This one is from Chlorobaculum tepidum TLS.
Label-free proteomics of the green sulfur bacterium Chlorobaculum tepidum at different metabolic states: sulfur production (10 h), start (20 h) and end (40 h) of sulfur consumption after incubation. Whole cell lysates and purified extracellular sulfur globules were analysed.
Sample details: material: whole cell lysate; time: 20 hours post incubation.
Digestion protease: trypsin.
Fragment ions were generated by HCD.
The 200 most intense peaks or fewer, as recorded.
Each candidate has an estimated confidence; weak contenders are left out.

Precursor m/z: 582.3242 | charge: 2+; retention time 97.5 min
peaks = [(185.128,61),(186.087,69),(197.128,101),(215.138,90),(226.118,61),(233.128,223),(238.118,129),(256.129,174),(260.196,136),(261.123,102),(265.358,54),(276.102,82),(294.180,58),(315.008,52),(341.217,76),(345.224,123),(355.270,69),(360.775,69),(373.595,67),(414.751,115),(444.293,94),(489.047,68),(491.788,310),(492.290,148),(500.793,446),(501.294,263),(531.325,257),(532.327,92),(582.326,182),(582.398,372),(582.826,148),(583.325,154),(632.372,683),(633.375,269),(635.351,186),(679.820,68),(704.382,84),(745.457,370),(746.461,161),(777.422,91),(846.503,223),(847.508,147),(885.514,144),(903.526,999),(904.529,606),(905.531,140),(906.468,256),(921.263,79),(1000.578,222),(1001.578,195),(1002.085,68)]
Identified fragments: 197.13 (internal TL-H2O) | 215.14 (internal TL) | 233.13 (a2) | 238.12 (internal PGT-H2O) | 256.13 (internal PGT) | 261.12 (b2) | 345.22 (y3) | 414.75 (y8-H2O²⁺) | 444.29 (y4) | 491.79 (y10-H2O²⁺) | 492.29 (y10-H2O²⁺+i) | 500.79 (y10²⁺) | 501.29 (y10²⁺+i) | 531.33 (y5) | 532.33 (y5+i) | 582.33 (precursor²⁺) | 582.83 (precursor²⁺+i) | 583.33 (precursor²⁺+2i) | 632.37 (y6) | 633.38 (y6+i) | 745.46 (y7) | 746.46 (y7+i) | 846.50 (y8) | 847.51 (y8+i) | 885.51 (y9-H2O) | 903.53 (y9) | 904.53 (y9+i) | 905.53 (y9+2i) | 1000.58 (y10) | 1001.58 (y10+i)
Proposed peptides: {"YPGTLTSVGIR": 0.99}
Modifications: none
Formula: C52H86N14O16
Precursor error: -0.7 ppm
Share of listed intensity explained: 77%
Cleavages seen: 8 of 10
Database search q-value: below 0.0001
Source protein: TonB-dependent receptor-related protein (CT0935, Q8KDV9)
Location: 108-118
Observed mass: 1162.634 Da
Order not fixed by the main ion series: G9-R11